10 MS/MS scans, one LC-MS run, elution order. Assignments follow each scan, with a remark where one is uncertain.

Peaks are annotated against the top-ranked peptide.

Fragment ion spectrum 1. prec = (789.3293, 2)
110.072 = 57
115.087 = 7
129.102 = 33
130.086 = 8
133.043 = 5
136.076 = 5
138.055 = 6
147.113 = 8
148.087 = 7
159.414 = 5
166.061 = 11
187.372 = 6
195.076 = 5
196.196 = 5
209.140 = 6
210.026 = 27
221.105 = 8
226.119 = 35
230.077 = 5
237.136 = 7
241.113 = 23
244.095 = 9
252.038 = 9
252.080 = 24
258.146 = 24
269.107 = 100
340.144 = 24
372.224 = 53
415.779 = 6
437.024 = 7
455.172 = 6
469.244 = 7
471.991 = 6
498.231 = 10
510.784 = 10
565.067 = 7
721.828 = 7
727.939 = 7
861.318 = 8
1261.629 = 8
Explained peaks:
- 147.113: y1
- 372.224: y3
- 269.107: b2
- 340.144: b3
- 455.172: b4
- 861.318: b7
- 129.102: y1-H2O
- 130.086: y1-NH3
- 258.146: y2-NH3
- 469.244: y4-NH3
- 241.113: a2
- 226.119: int. PQ
- 244.095: int. DQ
- 110.072: immonium H
- 133.043: immonium C(cam)
- 136.076: immonium Y
Match: MHADQDYC[Carbamidomethyl]ANPQK
Match confidence: very high, 99%
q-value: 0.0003

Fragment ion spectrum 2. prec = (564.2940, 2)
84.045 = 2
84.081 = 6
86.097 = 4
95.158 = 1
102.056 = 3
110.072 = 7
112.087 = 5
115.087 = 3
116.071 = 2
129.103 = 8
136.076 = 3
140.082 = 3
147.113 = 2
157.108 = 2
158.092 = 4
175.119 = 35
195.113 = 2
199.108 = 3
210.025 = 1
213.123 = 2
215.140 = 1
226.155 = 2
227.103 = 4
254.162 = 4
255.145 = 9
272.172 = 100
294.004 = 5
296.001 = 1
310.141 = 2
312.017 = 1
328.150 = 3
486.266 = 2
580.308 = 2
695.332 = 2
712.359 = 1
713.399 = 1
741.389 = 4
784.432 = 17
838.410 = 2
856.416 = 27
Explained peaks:
- 175.119: y1
- 272.172: y2
- 741.389: b7
- 856.416: b8
- 157.108: y1-H2O
- 158.092: y1-NH3
- 254.162: y2-H2O
- 255.145: y2-NH3
- 838.410: b8-H2O
- 713.399: a7
- 199.108: int. PE-CO
- 215.140: int. TL
- 227.103: int. PE
- 310.141: int. PET-H2O
- 328.150: int. PET
- 486.266: int. TLRD
- 712.359: int. PETLRD
- 84.045: immonium E-H2O
- 86.097: immonium L/I
- 102.056: immonium E
- 112.087: immonium R-NH3
Match: GSPETLRDPR
Match confidence: high, 90%
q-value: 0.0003

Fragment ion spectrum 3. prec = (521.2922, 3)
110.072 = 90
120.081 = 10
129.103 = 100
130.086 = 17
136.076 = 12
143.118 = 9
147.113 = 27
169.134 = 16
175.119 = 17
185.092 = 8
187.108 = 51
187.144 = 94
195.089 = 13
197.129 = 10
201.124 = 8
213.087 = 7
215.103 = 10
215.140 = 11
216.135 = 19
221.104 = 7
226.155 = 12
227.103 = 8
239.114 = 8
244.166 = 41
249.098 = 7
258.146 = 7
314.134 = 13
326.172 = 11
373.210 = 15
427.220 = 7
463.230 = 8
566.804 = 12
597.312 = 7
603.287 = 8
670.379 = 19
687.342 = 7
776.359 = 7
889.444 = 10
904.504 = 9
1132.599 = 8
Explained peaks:
- 147.113: y1
- 244.166: y2
- 670.379: y6
- 1132.599: y10
- 566.804: y10²⁺
- 215.140: b2
- 129.103: y1-H2O
- 130.086: y1-NH3
- 226.155: y2-H2O
- 197.129: b2-H2O
- 187.144: a2
- 185.092: int. PS
- 201.124: int. IS
- 216.135: int. SK
- 314.134: int. PSE
- 326.172: int. PVE
- 427.220: int. PSEL
- 463.230: int. PVEH
- 110.072: immonium H
Match: TISKPVEHPSELPK
Match confidence: high, 90%
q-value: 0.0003

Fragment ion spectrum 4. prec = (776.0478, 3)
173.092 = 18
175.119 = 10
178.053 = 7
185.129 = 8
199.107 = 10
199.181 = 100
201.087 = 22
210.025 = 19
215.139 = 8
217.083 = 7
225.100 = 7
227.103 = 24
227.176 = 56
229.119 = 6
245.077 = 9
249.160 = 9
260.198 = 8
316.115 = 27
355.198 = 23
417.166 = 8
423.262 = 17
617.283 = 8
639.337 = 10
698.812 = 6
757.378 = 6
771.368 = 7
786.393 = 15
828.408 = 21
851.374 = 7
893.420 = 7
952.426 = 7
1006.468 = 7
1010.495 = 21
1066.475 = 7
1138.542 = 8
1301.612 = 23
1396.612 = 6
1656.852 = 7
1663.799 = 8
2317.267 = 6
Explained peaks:
- 260.198: y2
- 423.262: y3
- 639.337: y5
- 786.393: y6
- 1010.495: y8
- 1138.542: y9
- 1301.612: y10
- 828.408: y13²⁺
- 227.176: b2
- 952.426: b16²⁺
- 771.368: y12-NH3²⁺
- 1006.468: y16-NH3²⁺
- 199.181: a2
- 173.092: int. AE-CO
- 185.129: int. LA
- 199.107: int. EP-CO
- 201.087: int. AE
- 217.083: int. SE
- 225.100: int. SH
- 227.103: int. EP
- 245.077: int. ED
- 316.115: int. AED
- 355.198: int. PEK
Match: ILAEDEPEKYQSHFSEYIK
Match confidence: very high, 99%
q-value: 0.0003

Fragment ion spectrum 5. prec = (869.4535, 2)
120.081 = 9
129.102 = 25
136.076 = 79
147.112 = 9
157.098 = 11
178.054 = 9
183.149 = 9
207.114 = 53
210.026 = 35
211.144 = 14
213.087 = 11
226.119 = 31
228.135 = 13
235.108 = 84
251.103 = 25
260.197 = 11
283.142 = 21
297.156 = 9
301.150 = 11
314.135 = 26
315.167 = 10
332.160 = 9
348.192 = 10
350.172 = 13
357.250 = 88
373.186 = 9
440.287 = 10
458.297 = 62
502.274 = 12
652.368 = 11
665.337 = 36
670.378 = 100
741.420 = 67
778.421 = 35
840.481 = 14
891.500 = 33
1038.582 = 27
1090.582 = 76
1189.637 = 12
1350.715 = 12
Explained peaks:
- 147.112: y1
- 260.197: y2
- 357.250: y3
- 458.297: y4
- 670.378: y6
- 741.420: y7
- 840.481: y8
- 502.274: y9²⁺
- 1090.582: y10
- 1189.637: y11
- 235.108: b2
- 348.192: b3
- 129.102: y1-H2O
- 440.287: y4-H2O
- 652.368: y6-H2O
- 207.114: a2
- 183.149: int. PL-CO
- 211.144: int. PL
- 213.087: int. PD
- 228.135: int. IN
- 251.103: int. SY
- 283.142: int. NSV-H2O
- 297.156: int. INS-H2O
- 301.150: int. NSV
- 314.135: int. PDT
- 315.167: int. INS
- 332.160: int. VSY-H2O
- 350.172: int. VSY
- 136.076: immonium Y
Match: YAINSVSYVAPDTPLK
Match confidence: high, 90%
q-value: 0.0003

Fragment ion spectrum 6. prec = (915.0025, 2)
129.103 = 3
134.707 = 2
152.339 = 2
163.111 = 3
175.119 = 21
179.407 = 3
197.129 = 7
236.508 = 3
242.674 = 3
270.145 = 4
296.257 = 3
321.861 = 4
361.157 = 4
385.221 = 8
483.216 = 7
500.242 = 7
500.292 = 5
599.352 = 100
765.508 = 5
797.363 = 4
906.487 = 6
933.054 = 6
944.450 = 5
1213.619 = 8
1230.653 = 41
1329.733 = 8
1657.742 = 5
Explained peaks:
- 175.119: y1
- 599.352: y5
- 1329.733: y11
- 385.221: b3
- 500.242: b4
- 1230.653: b10
- 483.216: b4-NH3
- 1213.619: b10-NH3
- 906.487: p-NH3²⁺
- 197.129: int. PV
Match: RIDDILNKFDPVVER
Match confidence: high, 90%
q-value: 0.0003

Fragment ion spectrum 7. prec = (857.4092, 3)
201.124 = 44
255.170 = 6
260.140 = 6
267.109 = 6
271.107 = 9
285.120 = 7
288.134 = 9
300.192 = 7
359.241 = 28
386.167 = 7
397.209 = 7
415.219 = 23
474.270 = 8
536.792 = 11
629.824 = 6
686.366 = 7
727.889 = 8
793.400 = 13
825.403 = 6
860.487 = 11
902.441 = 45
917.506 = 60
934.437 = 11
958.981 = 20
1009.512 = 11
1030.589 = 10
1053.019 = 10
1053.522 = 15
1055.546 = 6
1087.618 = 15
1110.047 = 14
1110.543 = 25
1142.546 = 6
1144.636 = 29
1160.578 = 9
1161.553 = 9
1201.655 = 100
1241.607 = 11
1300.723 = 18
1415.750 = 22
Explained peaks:
- 359.241: y3
- 474.270: y4
- 536.792: y9²⁺
- 629.824: y11²⁺
- 686.366: y12²⁺
- 825.403: y14²⁺
- 934.437: y16²⁺
- 288.134: b2
- 1055.546: y9-NH3
- 1241.607: y11-NH3
- 793.400: y14-CH4SO²⁺
- 902.441: y16-CH4SO²⁺
- 260.140: a2
Match: WTNSTISMM[Oxidation]MLGEAEEIRDIAR
Match confidence: low, 50%
Close rivals: WTNSTISMMM[Oxidation]LGEAEEIRDIAR (very low, 30%); WTNSTISM[Oxidation]MMLGEAEEIRDIAR (very low, 5%)
The site of the modification is ambiguous.
Likely co-fragmented peptide: SLVDVGGGIGGSLSEIVR (2+), giving b2 201.124, b3 300.192, b4 415.219, y8 860.487, y9 917.506, y10 1030.589, y11 1087.618, y12 1144.636, y13 1201.655, y14 1300.723, y15 1415.750

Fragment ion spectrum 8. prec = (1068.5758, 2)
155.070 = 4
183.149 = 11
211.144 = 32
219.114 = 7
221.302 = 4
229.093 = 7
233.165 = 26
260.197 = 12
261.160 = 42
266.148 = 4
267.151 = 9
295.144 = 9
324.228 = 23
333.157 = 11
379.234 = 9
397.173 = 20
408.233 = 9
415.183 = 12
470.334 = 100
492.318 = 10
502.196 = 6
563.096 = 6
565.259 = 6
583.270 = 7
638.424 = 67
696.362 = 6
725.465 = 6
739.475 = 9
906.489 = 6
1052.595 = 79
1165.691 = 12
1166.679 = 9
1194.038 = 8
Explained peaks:
- 260.197: y2
- 470.334: y4
- 638.424: y6
- 739.475: y7
- 1052.595: y10
- 1165.691: y11
- 261.160: b2
- 408.233: b3
- 233.165: a2
- 183.149: int. LP-CO
- 211.144: int. LP
- 219.114: int. FA
- 229.093: int. NN
- 267.151: int. FF-CO
- 295.144: int. FF
- 324.228: int. PLL
- 333.157: int. FAN
- 379.234: int. PAPL
- 415.183: int. PSET
- 492.318: int. PAPLL
- 583.270: int. PSETPA
Match: IFFANNTYLPSETPAPLLK
Match confidence: high, 90%
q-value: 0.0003

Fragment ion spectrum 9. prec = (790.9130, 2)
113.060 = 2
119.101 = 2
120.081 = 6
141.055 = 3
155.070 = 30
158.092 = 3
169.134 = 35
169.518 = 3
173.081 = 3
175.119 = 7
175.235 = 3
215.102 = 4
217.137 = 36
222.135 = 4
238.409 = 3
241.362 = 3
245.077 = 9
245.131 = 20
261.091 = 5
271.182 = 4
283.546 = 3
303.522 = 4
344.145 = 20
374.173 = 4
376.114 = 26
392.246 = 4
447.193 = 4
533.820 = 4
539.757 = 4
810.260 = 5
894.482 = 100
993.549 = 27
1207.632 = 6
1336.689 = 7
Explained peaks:
- 175.119: y1
- 894.482: y7
- 993.549: y8
- 1336.689: y11
- 245.131: b2
- 374.173: b3
- 158.092: y1-NH3
- 217.137: a2
- 215.102: int. DV
- 245.077: int. ED
- 261.091: int. ME
- 344.145: int. EDV
- 376.114: int. MED
- 120.081: immonium F
Match: LMEDVVPFFQSLR
Match confidence: high, 90%
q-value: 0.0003

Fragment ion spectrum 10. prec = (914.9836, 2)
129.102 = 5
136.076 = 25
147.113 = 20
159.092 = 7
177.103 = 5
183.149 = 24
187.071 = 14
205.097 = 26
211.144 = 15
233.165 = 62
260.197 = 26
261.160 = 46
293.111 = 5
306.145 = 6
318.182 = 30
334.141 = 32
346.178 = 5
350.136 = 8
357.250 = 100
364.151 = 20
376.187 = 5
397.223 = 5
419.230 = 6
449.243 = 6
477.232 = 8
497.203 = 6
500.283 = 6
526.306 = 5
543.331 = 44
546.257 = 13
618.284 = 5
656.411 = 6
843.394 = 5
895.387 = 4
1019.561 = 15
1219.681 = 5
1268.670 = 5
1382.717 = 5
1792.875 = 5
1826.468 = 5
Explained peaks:
- 147.113: y1
- 260.197: y2
- 357.250: y3
- 543.331: y4
- 656.411: y5
- 1019.561: y8
- 1219.681: y10
- 261.160: b2
- 318.182: b3
- 129.102: y1-H2O
- 526.306: y4-NH3
- 233.165: a2
- 177.103: int. FG-CO
- 183.149: int. PL-CO
- 187.071: int. GE
- 205.097: int. FG
- 211.144: int. PL
- 293.111: int. EY
- 334.141: int. FGE
- 350.136: int. GEY
- 364.151: int. TDF
- 376.187: int. DFI
- 397.223: int. IWP
- 477.232: int. LTDF
- 497.203: int. FGEY
- 136.076: immonium Y
- 159.092: immonium W
Match: IFGEYSLTDFIWPLK
Match confidence: very high, 99%
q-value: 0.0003

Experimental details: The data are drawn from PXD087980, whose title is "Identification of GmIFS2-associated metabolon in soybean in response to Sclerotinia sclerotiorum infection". Source species: Glycine max. Stem protein extract; anti-GFP magnetic bead co-IP; on-bead trypsin digestion; HLB cleanup; Easy-nLC 1000 C18 nano-LC, 150 min gradient; Q Exactive top-10 DDA, m/z 300–2000. Recorded for this sample: strain: Williams 82; material: stem; genotype: GmIFS2-YFP transgenic; treatment: Sclerotinia sclerotiorum infection; extract: anti-GFP co-immunoprecipitation. The proteins underwent trypsin digestion. The mass spectrometer used for acquisition was Q Exactive.